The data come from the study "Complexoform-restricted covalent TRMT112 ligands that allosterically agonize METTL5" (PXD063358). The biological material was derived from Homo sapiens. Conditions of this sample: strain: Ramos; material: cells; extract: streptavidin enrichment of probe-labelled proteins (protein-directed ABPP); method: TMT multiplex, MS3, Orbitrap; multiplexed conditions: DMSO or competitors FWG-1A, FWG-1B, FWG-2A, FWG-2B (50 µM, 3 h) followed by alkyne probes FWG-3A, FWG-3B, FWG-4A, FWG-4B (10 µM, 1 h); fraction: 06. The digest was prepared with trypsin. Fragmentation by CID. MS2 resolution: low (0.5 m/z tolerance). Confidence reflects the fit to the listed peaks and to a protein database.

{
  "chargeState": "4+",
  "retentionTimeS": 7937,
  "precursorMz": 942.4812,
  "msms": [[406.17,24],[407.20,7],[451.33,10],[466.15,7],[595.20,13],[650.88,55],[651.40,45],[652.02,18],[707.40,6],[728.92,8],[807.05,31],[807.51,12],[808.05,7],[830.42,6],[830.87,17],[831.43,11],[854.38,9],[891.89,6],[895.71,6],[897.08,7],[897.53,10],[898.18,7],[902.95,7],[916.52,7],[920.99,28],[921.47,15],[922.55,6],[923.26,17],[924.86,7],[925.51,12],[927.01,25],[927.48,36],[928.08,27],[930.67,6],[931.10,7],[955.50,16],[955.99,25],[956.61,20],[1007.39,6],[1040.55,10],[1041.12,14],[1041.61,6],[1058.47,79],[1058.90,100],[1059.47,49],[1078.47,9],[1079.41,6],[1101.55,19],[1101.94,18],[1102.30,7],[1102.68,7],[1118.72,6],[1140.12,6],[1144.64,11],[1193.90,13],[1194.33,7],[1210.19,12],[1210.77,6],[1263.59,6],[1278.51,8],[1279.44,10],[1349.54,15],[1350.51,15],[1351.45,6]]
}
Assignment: (+42.01)-M(+15.99)FEEPEWAEAAPVAAGLGPVISRPPPAASSQNK(+304.21)
Confidence: 0.90
Elemental formula: C162[13C]7H261N41[15N]2O52S
Share of listed intensity explained: 41%
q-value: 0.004
Species: Homo sapiens
Order not shown by the fragments: M1-F2, P5-W7, P12-A15, G16-L17, P19-S22, P24-N32
Peak identities: y1+ at 451.33 | b3+ at 466.15 | b4+ at 595.20 | y10++ at 650.88 | y11++ at 728.92 | y22+++ at 807.05 | y23+++ at 830.87 | y24+++ at 854.38 | y25+++ at 897.53 | y6-NH3+ at 921.47 | y6-NH3+ iso1 at 922.55 | y15++ at 927.48 | y16++ at 955.99 | b7+ at 1007.39 | y18++ at 1040.55 | y29+++ at 1058.47 | b8+ at 1078.47 | b8+ iso1 at 1079.41 | y30+++ at 1101.55 | y31+++ at 1144.64 | b10+ at 1278.51 | b11+ at 1349.54 | b11+ iso1 at 1350.51